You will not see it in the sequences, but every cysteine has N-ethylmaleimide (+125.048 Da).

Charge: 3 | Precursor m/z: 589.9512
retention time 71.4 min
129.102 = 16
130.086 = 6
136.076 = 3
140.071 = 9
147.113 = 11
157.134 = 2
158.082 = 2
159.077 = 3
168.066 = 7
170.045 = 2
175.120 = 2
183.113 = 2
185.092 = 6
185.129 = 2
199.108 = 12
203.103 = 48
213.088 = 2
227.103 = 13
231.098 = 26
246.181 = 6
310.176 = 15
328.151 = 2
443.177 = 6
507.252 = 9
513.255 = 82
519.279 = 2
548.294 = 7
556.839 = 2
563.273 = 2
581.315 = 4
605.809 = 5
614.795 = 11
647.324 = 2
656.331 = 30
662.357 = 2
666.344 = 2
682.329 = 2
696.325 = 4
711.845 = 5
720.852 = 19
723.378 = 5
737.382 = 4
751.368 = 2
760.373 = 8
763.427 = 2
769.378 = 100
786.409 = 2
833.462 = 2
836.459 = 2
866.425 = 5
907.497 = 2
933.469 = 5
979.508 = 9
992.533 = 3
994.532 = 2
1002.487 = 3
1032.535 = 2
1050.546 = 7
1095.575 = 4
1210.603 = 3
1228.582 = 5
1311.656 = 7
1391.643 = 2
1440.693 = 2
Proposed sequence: TEPETDTSAIRQEYK (prob. 99%)
Modified residues: none
Chemical formula: C74H118N20O30
Calculated mass: 1766.8323 Da
Share of listed intensity explained: 78%
From protein: Nucleoprotein TPR (Mgtor, A1Z8P9)
Species: Drosophila melanogaster
Observed mass: 1766.832 Da
Order taken from the database: T1-E2, R11-E13
Fragment ions:
129.102 = 16 <y1-H2O+>
130.086 = 6 <y1-NH3+>
136.076 = 3 <imm(Y)>
140.071 = 9 <?>
147.113 = 11 <y1+>
157.134 = 2 <int(AI-CO)>
158.082 = 2 <?>
159.077 = 3 <int(SA)>
168.066 = 7 <?>
170.045 = 2 <?>
175.120 = 2 <?>
183.113 = 2 <?>
185.092 = 6 <?>
185.129 = 2 <int(AI)>
199.108 = 12 <int(EP-CO)>
203.103 = 48 <a2+>
213.088 = 2 <b2-H2O+>
227.103 = 13 <int(EP)>
231.098 = 26 <b2+>
246.181 = 6 <?>
310.176 = 15 <y2+>
328.151 = 2 <b3+>
443.177 = 6 <int(PETD)>
507.252 = 9 <?>
513.255 = 82 <y13+++>
519.279 = 2 <?>
548.294 = 7 <y9++>
556.839 = 2 <?>
563.273 = 2 <?>
581.315 = 4 <?>
605.809 = 5 <y10++>
614.795 = 11 <?>
647.324 = 2 <y11-H2O++>
656.331 = 30 <y11++>
662.357 = 2 <?>
666.344 = 2 <?>
682.329 = 2 <?>
696.325 = 4 <?>
711.845 = 5 <y12-H2O++>
720.852 = 19 <y12++>
723.378 = 5 <y5+>
737.382 = 4 <?>
751.368 = 2 <?>
760.373 = 8 <y13-H2O++>
763.427 = 2 <?>
769.378 = 100 <y13++>
786.409 = 2 <?>
833.462 = 2 <?>
836.459 = 2 <y6+>
866.425 = 5 <?>
907.497 = 2 <y7+>
933.469 = 5 <?>
979.508 = 9 <?>
992.533 = 3 <?>
994.532 = 2 <y8+>
1002.487 = 3 <?>
1032.535 = 2 <?>
1050.546 = 7 <?>
1095.575 = 4 <y9+>
1210.603 = 3 <y10+>
1228.582 = 5 <?>
1311.656 = 7 <y11+>
1391.643 = 2 <?>
1440.693 = 2 <y12+>

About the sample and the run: The sample material stems from Drosophila melanogaster. The sample: strain: S2R+; material: cells; genotype: control knockdown (lacZ dsRNA). Proteolysis: trypsin. Data were collected with HCD fragmentation on Q Exactive Plus.